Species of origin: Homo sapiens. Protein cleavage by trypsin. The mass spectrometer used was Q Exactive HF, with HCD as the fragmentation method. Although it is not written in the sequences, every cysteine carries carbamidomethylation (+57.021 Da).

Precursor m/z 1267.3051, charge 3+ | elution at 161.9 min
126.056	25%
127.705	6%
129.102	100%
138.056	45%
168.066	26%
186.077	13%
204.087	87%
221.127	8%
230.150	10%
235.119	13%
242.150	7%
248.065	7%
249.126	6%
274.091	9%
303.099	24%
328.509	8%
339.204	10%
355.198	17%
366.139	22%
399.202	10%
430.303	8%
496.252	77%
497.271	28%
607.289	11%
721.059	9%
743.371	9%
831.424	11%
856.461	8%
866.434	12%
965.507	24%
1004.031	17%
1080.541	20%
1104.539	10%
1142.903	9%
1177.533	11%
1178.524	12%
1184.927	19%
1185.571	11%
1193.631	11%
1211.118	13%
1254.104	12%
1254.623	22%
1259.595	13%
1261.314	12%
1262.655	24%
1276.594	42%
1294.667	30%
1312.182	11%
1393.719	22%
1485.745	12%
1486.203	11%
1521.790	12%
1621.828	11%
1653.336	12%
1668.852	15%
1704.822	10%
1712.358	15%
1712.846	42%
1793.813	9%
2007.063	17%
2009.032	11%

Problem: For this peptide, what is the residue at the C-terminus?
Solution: Lysine [K].

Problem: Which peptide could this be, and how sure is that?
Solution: FTKPELDACDVPEKYPQLFQVTLDVELQPHDK [99%]

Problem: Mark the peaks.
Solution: 129.10 is y1-H2O, 221.13 is a2, 249.13 is b2, 339.20 is int PQL, 355.20 is int KPE, 399.20 is y3, 496.25 is y4, 607.29 is y5-NH3, 743.37 is int PEKYPQ, 831.42 is b7, 866.43 is y7, 965.51 is y8, 1004.03 is y17 2+, 1080.54 is y9, 1177.53 is b10, 1193.63 is y10, 1261.31 is precursor-H2O 3+, 1262.66 is y21 2+, 1276.59 is b11, 1294.67 is y11, 1312.18 is y22 2+, 1393.72 is y12, 1521.79 is y13, 1668.85 is y14, 1712.36 is y29 2+, 1712.85 is y29 2+ M+1, 1793.81 is b15, 2007.06 is y17

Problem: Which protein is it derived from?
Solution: Auxilin (DNAJC6, O75061), residues 339 to 370.

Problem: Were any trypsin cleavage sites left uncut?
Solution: Total missed: 1 (after K14).